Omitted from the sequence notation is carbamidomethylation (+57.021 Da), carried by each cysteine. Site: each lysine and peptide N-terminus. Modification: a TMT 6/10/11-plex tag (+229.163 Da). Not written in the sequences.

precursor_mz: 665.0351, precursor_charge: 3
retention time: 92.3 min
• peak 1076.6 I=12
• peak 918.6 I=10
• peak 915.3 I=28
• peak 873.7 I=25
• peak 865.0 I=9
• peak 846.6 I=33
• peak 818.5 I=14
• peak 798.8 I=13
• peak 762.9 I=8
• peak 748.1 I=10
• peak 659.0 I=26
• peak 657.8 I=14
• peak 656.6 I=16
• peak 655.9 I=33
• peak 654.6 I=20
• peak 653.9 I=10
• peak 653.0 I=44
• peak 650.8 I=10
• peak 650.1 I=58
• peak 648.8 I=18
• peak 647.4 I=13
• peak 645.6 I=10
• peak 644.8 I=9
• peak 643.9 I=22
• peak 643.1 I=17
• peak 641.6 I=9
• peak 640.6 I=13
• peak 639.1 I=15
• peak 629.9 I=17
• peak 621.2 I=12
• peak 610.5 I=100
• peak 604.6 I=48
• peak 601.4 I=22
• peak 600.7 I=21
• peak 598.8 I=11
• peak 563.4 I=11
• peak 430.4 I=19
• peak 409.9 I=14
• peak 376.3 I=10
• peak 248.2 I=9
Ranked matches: unknown
Precursor neutral mass: 1992.083 Da

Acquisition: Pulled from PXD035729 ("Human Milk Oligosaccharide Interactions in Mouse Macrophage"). Source species: Mus musculus. Digestion enzyme: trypsin. MS2 fragmentation method: CID. Fragments were measured at unit resolution, so match them within 0.5 m/z.